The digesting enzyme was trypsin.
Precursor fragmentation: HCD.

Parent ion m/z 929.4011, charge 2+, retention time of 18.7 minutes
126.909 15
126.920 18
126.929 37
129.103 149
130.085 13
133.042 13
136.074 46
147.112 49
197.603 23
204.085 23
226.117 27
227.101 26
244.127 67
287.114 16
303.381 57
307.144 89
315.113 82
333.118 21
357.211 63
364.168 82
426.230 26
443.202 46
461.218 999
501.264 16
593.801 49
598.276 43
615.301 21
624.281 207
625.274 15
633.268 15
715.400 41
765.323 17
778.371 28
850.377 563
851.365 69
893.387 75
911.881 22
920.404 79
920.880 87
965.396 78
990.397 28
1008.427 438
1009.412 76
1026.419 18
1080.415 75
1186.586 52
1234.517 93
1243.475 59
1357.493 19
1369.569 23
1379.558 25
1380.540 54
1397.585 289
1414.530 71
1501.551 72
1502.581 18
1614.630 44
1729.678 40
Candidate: KDLSGNYDDPEYPGC[+57.0215]K
Confidence: very strong
Lower-ranked matches: none close
Theoretical neutral mass: 1856.7887 Da | Share of listed intensity explained: 85% | Measured neutral mass: 1856.788 Da | Order taken from the database: P10-E11
Ions assigned:
m/z 147.112: y1
m/z 307.144: y2
m/z 364.168: y3
m/z 461.218: y4
m/z 624.281: y5
m/z 850.377: y7
m/z 965.396: y8
m/z 1080.415: y9
m/z 1243.475: y10
m/z 1414.530: y12
m/z 1729.678: y15
m/z 244.127: b2
m/z 357.211: b3
m/z 501.264: b5
m/z 615.301: b6
m/z 778.371: b7
m/z 893.387: b8
m/z 1008.427: b9
m/z 1234.517: b11
m/z 1397.585: b12
m/z 129.103: y1-H2O
m/z 130.085: y1-NH3
m/z 443.202: y4-H2O
m/z 226.117: b2-H2O
m/z 227.101: b2-NH3
m/z 426.230: b4-H2O
m/z 598.276: b6-NH3
m/z 990.397: b9-H2O
m/z 1379.558: b12-H2O
m/z 1380.540: b12-NH3
m/z 920.404: p-H2O(2+)
m/z 920.880: p-NH3(2+)
m/z 315.113: int PGC[+57.0215]
m/z 133.042: imm(C(cam))
m/z 136.074: imm(Y)